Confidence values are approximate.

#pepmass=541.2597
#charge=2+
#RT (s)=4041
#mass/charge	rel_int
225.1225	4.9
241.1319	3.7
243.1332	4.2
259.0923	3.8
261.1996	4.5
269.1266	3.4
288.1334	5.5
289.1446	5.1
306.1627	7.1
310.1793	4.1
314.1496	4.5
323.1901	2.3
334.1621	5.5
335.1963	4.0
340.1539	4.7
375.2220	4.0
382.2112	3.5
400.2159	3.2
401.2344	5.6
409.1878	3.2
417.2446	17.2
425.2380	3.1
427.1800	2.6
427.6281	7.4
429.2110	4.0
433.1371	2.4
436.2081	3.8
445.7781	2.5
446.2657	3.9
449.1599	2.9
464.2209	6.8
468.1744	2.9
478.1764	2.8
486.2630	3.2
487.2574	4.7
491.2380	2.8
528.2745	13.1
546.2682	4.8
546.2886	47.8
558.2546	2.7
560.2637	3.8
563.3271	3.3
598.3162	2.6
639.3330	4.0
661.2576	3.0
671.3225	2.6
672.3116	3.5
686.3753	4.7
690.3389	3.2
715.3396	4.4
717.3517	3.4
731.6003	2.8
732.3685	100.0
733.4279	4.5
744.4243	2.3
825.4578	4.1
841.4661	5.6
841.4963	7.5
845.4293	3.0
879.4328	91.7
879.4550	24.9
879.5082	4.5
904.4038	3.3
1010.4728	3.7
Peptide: AMFWELER (99%)
Mods: none
Formula: C50H72N12O13S
Monoisotopic mass: 1080.5063 Da
Explained intensity: 57%
Protein: Selenoprotein P N-terminal domain-containing protein (selenop2, A0A8C9ZNP5)
Location: 12-19
Neutral mass: 1080.505 Da
Residues the ladder does not order: L6-R8
Peak identities: 417.2446 is y3, 546.2886 is y4, 732.3685 is y5, 879.4328 is y6, 1010.4728 is y7, 400.2159 is y3-NH3, 528.2745 is y4-H2O, 715.3396 is y5-NH3, 225.1225 is internal EL-H2O, 243.1332 is internal EL, 429.2110 is internal WEL, 558.2546 is internal WELE

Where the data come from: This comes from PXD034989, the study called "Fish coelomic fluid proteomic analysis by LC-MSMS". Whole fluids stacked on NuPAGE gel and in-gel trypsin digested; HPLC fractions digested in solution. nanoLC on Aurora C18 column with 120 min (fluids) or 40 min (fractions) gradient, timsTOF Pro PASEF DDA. Cleaved with trypsin. Instrument | timsTOF Pro.